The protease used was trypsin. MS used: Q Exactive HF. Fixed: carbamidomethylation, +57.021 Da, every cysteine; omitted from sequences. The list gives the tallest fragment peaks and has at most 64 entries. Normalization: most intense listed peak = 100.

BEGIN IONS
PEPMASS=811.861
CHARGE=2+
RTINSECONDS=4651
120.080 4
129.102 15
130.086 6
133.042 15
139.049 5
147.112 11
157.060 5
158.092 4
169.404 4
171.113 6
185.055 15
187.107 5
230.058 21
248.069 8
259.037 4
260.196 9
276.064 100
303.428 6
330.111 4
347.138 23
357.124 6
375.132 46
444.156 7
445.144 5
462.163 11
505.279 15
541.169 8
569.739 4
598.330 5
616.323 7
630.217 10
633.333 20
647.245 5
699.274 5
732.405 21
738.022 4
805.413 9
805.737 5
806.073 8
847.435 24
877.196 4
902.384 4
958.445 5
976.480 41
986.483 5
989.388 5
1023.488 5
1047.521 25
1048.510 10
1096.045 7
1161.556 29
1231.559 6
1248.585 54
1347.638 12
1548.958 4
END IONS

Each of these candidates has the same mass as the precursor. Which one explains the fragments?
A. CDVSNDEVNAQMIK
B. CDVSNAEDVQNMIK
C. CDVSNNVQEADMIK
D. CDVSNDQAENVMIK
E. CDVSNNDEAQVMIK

Final answer: B, CDVSNAEDVQNMIK. b and y ions matched to peaks: 9 for A, 15 for B, 9 for C, 9 for D and 9 for E.

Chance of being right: 99%
Annotated peaks:
| m/z | ion |
|---|---|
| 129.102 | y1-H2O |
| 130.086 | y1-NH3 |
| 133.042 | a1 |
| 147.112 | y1 |
| 187.107 | internal-VS |
| 248.069 | a2 |
| 260.196 | y2 |
| 276.064 | b2 |
| 347.138 | a3 |
| 357.124 | b3-H2O |
| 375.132 | b3 |
| 444.156 | b4-H2O |
| 462.163 | b4 |
| 505.279 | y4 |
| 630.217 | b6-NH3 |
| 633.333 | y5 |
| 647.245 | b6 |
| 732.405 | y6 |
| 847.435 | y7 |
| 976.480 | y8 |
| 1047.521 | y9 |
| 1161.556 | y10 |
| 1231.559 | y11-NH3 |
| 1248.585 | y11 |
| 1347.638 | y12 |